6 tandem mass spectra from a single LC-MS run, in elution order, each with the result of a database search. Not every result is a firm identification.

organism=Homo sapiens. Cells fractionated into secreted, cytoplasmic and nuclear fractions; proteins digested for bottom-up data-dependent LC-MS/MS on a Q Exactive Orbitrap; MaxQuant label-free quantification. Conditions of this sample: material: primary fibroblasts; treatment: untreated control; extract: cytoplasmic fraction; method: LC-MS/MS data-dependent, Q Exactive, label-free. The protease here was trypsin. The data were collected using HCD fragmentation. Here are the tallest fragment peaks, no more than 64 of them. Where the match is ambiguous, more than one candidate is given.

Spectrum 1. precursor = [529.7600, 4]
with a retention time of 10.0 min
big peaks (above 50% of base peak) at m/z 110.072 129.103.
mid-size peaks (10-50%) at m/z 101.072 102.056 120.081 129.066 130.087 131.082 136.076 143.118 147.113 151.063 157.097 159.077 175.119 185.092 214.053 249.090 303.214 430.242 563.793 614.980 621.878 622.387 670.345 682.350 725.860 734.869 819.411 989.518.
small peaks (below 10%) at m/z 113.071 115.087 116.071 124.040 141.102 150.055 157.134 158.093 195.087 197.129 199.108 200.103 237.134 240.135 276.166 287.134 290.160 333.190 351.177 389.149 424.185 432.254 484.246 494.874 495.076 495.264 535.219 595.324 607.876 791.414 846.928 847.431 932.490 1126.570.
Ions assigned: internal GV-CO 129.103; immonium H 110.072; y1 175.119; y2 303.214; y8 989.518; y12^2 670.345; immonium E 102.056; immonium Y 136.076; immonium Q 101.072; y9^2 563.793; y6 819.411; internal SA-CO 131.082; y5 682.350; b2 249.090; y13^2 734.869; internal GV 157.097; internal SA 159.077; y13-H2O^2 725.860; b2-CH4SO 185.092; y14^2 791.414; y8^2 495.264; y4 595.324; b5 535.219; y1-NH3 158.093; y7 932.490; b4-H2O 389.149; y15-NH3^2+i 847.431; internal AQ 200.103; internal SAQ 287.134; y3 432.254; y15-NH3^2 846.928; internal VH 237.134; y9 1126.570; y4^3 199.108; internal GGVH 351.177; internal HG 195.087
Suggested sequence: TM(+15.99)SAQIEGGVHGLHSYEKR (secure)

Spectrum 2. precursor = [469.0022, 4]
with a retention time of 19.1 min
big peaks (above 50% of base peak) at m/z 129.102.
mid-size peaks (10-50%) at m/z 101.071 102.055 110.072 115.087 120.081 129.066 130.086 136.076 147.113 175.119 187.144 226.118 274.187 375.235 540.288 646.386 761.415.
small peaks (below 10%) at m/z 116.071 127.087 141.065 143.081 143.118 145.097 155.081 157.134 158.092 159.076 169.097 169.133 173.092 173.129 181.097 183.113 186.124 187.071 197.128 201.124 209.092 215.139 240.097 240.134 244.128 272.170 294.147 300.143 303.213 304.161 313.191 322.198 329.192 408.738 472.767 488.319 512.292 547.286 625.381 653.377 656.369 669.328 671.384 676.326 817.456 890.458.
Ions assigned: y1 175.119; b5 540.288; y7 761.415; y6 646.386; y3 375.235; y2 274.187; y1-NH3 158.092; a2 145.097; a6 625.381; y4 488.319; b3 329.192; b6 653.377; b2 173.092; a5 512.292; b2-H2O 155.081
Suggested sequence: TARPNITDN(+0.98)KDGTITVR (uncertain) / TARPNITDNKDGTITVR with an M+1 precursor (uncertain)
Deamidation and a 13C precursor both add about 1 Da.

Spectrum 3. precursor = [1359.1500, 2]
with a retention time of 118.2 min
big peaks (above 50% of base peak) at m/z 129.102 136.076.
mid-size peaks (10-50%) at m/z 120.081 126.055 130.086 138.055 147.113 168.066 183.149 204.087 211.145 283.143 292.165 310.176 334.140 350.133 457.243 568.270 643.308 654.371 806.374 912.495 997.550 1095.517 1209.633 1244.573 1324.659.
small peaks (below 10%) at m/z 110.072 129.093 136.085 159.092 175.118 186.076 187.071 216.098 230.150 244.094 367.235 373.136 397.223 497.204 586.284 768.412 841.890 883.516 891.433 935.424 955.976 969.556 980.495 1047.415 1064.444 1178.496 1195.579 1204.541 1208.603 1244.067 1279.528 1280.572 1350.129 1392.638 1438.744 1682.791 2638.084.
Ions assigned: y1-H2O 129.102; immonium Y 136.076; y3 457.243; y2 310.176; b11 1324.659; y5 643.308; y1 147.113; y6 806.374; immonium F 120.081; b10 1209.633; internal PI-CO 183.149; internal PI 211.145; y20^2+i 1244.573; y1-NH3 130.086; internal GEF 334.140; y2-H2O 292.165; internal EYG 350.133; b8 997.550; internal PIWTR 654.371; y4-H2O 568.270; internal GE 187.071; immonium W 159.092; internal NE 244.094; y10 1279.528; internal PIWTRN 768.412; y11 1392.638; internal PIW 397.223; y7 935.424; b2 230.150; y4 586.284; precursor-NH3^2 1350.129; y9 1178.496; y20^2 1244.067; internal YGEF 497.204; b7 883.516; y8 1064.444; internal NEE 373.136; a8 969.556; b15^2 891.433; b16^2 955.976; internal TN 216.098; y8-NH3 1047.415
Suggested sequence: TKPIWTRNPDDITNEEYGEFYK with an M+1 precursor (probable)

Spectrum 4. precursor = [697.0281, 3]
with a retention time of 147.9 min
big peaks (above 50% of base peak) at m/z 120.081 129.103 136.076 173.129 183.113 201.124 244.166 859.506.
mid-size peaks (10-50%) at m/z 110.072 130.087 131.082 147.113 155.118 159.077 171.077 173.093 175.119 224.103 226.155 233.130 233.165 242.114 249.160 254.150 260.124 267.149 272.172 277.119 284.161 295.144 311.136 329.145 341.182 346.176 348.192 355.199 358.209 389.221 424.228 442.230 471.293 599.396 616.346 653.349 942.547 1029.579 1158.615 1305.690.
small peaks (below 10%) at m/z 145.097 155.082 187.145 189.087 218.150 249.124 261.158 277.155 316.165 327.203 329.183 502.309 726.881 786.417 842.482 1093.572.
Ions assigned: immonium F 120.081; a2 173.129; y7 859.506; y2 244.166; immonium Y 136.076; y1-H2O 129.103; b2-H2O 183.113; b2 201.124; internal SAT-H2O 242.114; internal FF-CO 267.149; internal PYKLN 616.346; y1 147.113; b3-H2O 254.150; y3 358.209; y2-H2O 226.155; internal PYK 389.221; y9-CH4SO 1029.579; internal SA 159.077; internal FF 295.144; internal SA-CO 131.082; internal TS-H2O 171.077; y1-NH3 130.087; b5-H2O 442.230; internal IF-CO 233.165; y11-CH4SO 1305.690; internal SAT 260.124; y4 471.293; internal FE 277.119; b4-H2O 355.199; y3-NH3 341.182; y8-CH4SO 942.547; y10-CH4SO 1158.615; internal SIF 348.192; internal AT 173.093; internal AT-H2O 155.082; y7-NH3 842.482; internal FE-CO 249.124; internal IF 261.158; y9 1093.572; internal TS 189.087; internal AT-CO 145.097
Suggested sequence: ISATSIFFESM(+15.99)PYKLNPK (probable)

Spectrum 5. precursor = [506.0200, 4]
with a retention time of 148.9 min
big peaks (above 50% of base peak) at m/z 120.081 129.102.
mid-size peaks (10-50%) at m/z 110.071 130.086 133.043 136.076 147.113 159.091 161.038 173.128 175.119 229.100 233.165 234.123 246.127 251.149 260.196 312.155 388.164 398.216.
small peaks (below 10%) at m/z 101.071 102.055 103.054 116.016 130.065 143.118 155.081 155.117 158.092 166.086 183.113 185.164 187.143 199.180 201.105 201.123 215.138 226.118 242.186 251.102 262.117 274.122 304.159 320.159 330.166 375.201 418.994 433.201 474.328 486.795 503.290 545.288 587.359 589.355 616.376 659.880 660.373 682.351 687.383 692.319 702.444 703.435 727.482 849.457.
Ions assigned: immonium F 120.081; y1-H2O 129.102; a2 246.127; y1 147.113; y1-NH3 130.086; a1 133.043; y2 260.196; b3 388.164; internal LDT-H2O 312.155; y6 702.444; internal INF 375.201; b2 274.122; y5 589.355; internal LDT 330.166; y4 474.328; immonium E 102.055; y3^2 187.143; y12^2 687.383; y2-H2O 242.186
Suggested sequence: C(+57.02)INFLKDGENKLDTLIK (probable)

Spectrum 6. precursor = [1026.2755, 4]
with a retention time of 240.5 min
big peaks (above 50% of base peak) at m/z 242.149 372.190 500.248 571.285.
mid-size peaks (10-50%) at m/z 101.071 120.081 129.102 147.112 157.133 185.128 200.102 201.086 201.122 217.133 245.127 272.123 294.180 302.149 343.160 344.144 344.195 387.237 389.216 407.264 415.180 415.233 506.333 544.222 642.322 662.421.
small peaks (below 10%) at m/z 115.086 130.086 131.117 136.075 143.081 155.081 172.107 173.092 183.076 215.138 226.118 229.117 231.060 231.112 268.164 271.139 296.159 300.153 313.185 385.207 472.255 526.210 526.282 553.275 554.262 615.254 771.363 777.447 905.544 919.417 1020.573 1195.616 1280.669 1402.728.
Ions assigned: b5 571.285; b4 500.248; b3 372.190; internal LQ 242.149; internal IDD 344.144; internal PFG 302.149; internal AIDD 415.180; internal PF-CO 217.133; internal AAE 272.123; internal FLQ 389.216; internal AE 201.086; b6 642.322; y1-H2O 129.102; immonium F 120.081; internal AI-CO 157.133; y2 294.180; y6 662.421; a3 344.195; internal PF 245.127; immonium Q 101.071; internal AI 185.128; y3 407.264; internal AAEA 343.160; internal QA 200.102; y4 506.333; internal ID-CO 201.122; internal IPFG 415.233; y1 147.112; internal ID 229.117; y8 905.544; b5-NH3 554.262; a4 472.255; immonium Y 136.075; internal AID 300.153; b7 771.363; y21^2 1195.616; internal AA 143.081; y25^2 1402.728; y7 777.447; internal DD 231.060; internal QAA 271.139; y1-NH3 130.086; internal AE-CO 173.092; internal IT 215.138; internal LQA 313.185; y9 1020.573; a2 231.112; internal AA-CO 115.086; internal AE-H2O 183.076; internal QA-CO 172.107; y23^2 1280.669; b5-H2O 553.275; internal AEAI 385.207
Suggested sequence: (-17.03)-QFLQAAEAIDDIPFGITSNSDVFSKYQLDKDGVVLFK (probable)